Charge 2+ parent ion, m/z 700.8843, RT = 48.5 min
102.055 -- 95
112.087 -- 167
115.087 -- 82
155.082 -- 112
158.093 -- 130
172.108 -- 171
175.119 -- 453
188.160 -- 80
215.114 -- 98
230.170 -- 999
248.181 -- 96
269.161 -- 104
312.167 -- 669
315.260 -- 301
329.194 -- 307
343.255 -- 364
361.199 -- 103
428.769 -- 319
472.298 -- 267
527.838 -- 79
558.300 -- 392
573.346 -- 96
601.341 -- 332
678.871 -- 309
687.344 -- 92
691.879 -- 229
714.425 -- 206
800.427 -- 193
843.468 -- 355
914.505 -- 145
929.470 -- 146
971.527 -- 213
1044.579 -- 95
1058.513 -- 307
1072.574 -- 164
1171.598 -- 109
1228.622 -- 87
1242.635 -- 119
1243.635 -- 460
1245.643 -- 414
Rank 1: (+229.16)-IEELEAGTPGR
Estimated confidence: 99%
Mods: a TMT 6/10/11-plex tag on the N-terminus; Error: +2.2 ppm; Bond coverage: 9 of 10; Taxon: Oreochromis niloticus; Precursor neutral mass: 1399.754 Da; Residues whose order the peaks leave open: P9-G10
Marked peaks: 175.119 [y(1)]; 329.194 [y(3)]; 558.300 [y(6)]; 687.344 [y(7)]; 800.427 [y(8)]; 929.470 [y(9)]; 1058.513 [y(10)]; 343.255 [b(1)]; 472.298 [b(2)]; 601.341 [b(3)]; 714.425 [b(4)]; 843.468 [b(5)]; 914.505 [b(6)]; 971.527 [b(7)]; 1072.574 [b(8)]; 158.093 [y(1)-17]; 215.114 [y(2)-17]; 312.167 [y(3)-17]; 315.260 [a(1)]; 573.346 [a(3)]; 1044.579 [a(8)]; 691.879 [precursor-18^2]; 155.082 [internal-PG]; 102.055 [imm. E]; 112.087 [imm. R-17]; 230.170 [tag ion]

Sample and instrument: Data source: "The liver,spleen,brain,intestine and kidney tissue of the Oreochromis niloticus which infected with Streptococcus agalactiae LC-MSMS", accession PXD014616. The sample is from Oreochromis niloticus niloticus. Sample details: fraction: 5. The peptides result from digestion with trypsin. Spectra were acquired by HCD fragmentation; the instrument was Q Exactive.